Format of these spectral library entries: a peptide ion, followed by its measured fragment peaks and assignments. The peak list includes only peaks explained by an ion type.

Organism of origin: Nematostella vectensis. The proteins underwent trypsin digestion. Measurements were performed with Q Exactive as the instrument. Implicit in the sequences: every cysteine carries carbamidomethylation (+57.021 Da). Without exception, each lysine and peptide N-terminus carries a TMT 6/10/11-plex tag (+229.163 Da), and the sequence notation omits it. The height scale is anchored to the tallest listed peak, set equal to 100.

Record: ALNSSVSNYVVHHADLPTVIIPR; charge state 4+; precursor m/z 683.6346
110.07 : 100 <Imm-H>
136.08 : 32 <Imm-Y>
171.11 : 11 <PT-28 internal>
175.12 : 15 <y1>
199.11 : 9 <PT internal>
202.08 : 13 <NS internal>
209.10 : 7 <HA internal>
209.14 : 6 <VH-28 internal>
230.17 : 19 <whole tag>
237.13 : 10 <VH internal>
255.14 : 18 <y2-17>
272.17 : 29 <y2>
275.12 : 13 <HH internal>
301.21 : 17 <b1>
324.13 : 10 <HAD internal>
365.14 : 14 <SNY internal>
385.25 : 19 <y3>
411.26 : 6 <LPTV internal>
414.29 : 25 <b2>
461.19 : 11 <HHAD internal>
464.21 : 9 <VSNY internal>
498.34 : 35 <y4>
528.33 : 36 <b3>
597.35 : 32 <b4-18>
597.40 : 27 <y5>
615.36 : 30 <b4>
674.40 : 11 <a5>
698.45 : 24 <y6>
702.39 : 60 <b5>
773.47 : 6 <a6>
783.45 : 9 <b6-18>
795.50 : 52 <y7>
801.46 : 14 <b6>
870.48 : 8 <b7-18>
888.50 : 10 <b7>
908.59 : 24 <y8>
1002.54 : 12 <b8>
1023.61 : 13 <y9>
1094.65 : 27 <y10>
1165.60 : 12 <b9>
1231.71 : 25 <y11>
1363.73 : 7 <b11>
1368.77 : 9 <y12>
1806.89 : 10 <b15-17>
1823.92 : 25 <b15>
1931.04 : 11 <y17>
Reliability: 99%

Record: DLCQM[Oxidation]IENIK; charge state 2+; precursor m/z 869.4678
133.04 : 6 <Imm-C(cam)>
230.17 : 100 <whole tag>
345.20 : 48 <b1>
376.27 : 60 <y1>
430.28 : 8 <a2>
458.28 : 17 <b2>
489.36 : 16 <y2>
590.32 : 7 <a3>
603.40 : 27 <y3>
618.31 : 17 <b3>
718.37 : 14 <a4>
732.44 : 22 <y4>
746.37 : 26 <b4>
829.40 : 17 <b5-64>
845.53 : 16 <y5>
893.40 : 9 <b5>
928.56 : 16 <y6-64>
942.49 : 13 <b6-64>
1056.62 : 8 <y7-64>
1071.53 : 18 <b7-64>
1185.57 : 18 <b8-64>
1216.65 : 13 <y8-64>
1249.57 : 5 <b8>
1298.66 : 11 <b9-64>
1329.74 : 13 <y9-64>
Reliability: 99%

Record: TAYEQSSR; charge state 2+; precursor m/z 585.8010
101.07 : 23 <Imm-Q>
102.05 : 18 <Imm-E>
112.09 : 32 <Imm-R-17>
136.08 : 19 <Imm-Y>
147.08 : 5 <SS-28 internal>
157.11 : 6 <y1-18>
158.09 : 52 <y1-17>
175.07 : 7 <SS internal>
175.12 : 100 <y1>
230.17 : 88 <whole tag>
240.10 : 9 <EQ-18 internal>
245.12 : 29 <y2-17>
258.11 : 6 <EQ internal>
262.15 : 15 <y2>
303.22 : 24 <a1>
331.22 : 38 <b1>
332.15 : 18 <y3-17>
349.18 : 10 <y3>
374.26 : 10 <a2>
402.25 : 56 <b2>
459.23 : 9 <y4-18>
477.24 : 56 <y4>
537.32 : 16 <a3>
565.32 : 73 <b3>
606.28 : 13 <y5>
666.36 : 21 <a4>
694.36 : 99 <b4>
769.34 : 25 <y6>
794.42 : 11 <a5>
822.42 : 45 <b5>
840.38 : 48 <y7>
881.46 : 8 <a6>
891.44 : 11 <b6-18>
909.45 : 24 <b6>
978.48 : 6 <b7-18>
Reliability: 99%